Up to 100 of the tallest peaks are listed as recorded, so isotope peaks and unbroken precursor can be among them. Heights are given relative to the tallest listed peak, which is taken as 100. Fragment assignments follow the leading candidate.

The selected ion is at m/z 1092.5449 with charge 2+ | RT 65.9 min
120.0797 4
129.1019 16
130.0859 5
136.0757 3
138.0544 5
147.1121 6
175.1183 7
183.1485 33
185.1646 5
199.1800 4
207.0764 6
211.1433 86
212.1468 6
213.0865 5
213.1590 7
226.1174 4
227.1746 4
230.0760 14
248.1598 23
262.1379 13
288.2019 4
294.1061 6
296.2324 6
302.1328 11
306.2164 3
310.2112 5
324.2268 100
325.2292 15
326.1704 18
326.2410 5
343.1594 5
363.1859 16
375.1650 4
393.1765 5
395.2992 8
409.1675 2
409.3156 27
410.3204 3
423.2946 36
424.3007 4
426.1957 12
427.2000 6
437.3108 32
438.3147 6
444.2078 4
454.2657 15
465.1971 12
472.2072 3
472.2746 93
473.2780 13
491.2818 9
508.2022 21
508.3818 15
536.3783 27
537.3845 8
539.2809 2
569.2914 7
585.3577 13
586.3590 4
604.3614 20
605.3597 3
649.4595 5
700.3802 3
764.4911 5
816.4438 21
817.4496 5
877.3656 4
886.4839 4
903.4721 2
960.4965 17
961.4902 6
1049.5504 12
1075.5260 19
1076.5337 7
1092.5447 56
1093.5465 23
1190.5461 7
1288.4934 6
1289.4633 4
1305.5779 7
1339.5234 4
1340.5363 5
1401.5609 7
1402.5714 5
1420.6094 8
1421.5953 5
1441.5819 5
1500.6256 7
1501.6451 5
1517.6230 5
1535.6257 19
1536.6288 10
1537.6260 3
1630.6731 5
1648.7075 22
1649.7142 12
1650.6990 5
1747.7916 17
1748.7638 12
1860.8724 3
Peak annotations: b3+ at 324.2268; b2+ at 211.1433; p++ at 1092.5447; int PLIV at 423.2946; a2+ at 183.1485; b4+ at 437.3108; a4+ at 409.3156; b5+ at 536.3783; y2+ at 248.1598; y15+ at 1648.7075; y7+ at 816.4438; y5+ at 604.3614; y14+ at 1535.6257; y10+ at 1075.5260; int PDL at 326.1704; y9+ at 960.4965; y16+ at 1747.7916; y3+ at 363.1859; y1-H2O+ at 129.1019; a5+ at 508.3818; b3+ 13C at 325.2292; int PDLK at 454.2657; y15+ 13C at 1649.7142; y14+ 13C at 1536.6288; y4+ at 491.2818; y13+ at 1420.6094; b5+ 13C at 537.3845; int PDLKN[+0.9840] at 569.2914; y12+ at 1305.5779; y11+ at 1190.5461; int IV at 213.1590; y10+ 13C at 1076.5337; y1+ at 147.1121; b2+ 13C at 212.1468; b4+ 13C at 438.3147; a3+ at 296.2324; y1-NH3+ at 130.0859; y14-H2O+ at 1517.6230; y7+ 13C at 817.4496; int PD at 213.0865; int LIV at 326.2410; int IV-CO at 185.1646; b7+ at 764.4911; b6+ at 649.4595; int PLIV 13C at 424.3007; int LI-CO at 199.1800; int LI at 227.1746; y5+ 13C at 605.3597; b3-H2O+ at 306.2164; y14+ 13C2 at 1537.6260; y17+ at 1860.8724; a4+ 13C at 410.3204; y8+ at 903.4721
Best hit: LPLIVIDDDDDGSPDLKN[+0.9840]TK [99%]
Calculated mass: 2183.0845 Da
Matched intensity: 66%
Cleavages seen: 17 of 19
Protein's organism: Mus musculus
Precursor neutral mass: 2183.075 Da
Stretches of unproven order: L1-P2, P14-D15

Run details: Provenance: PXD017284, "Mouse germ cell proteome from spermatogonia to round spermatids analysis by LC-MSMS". The sample was obtained from Mus musculus. Conditions of this sample: material: male germ cells; fraction: fraction 1. Protease for the digest: trypsin. Acquisition details: instrument Q Exactive HF, fragmentation HCD.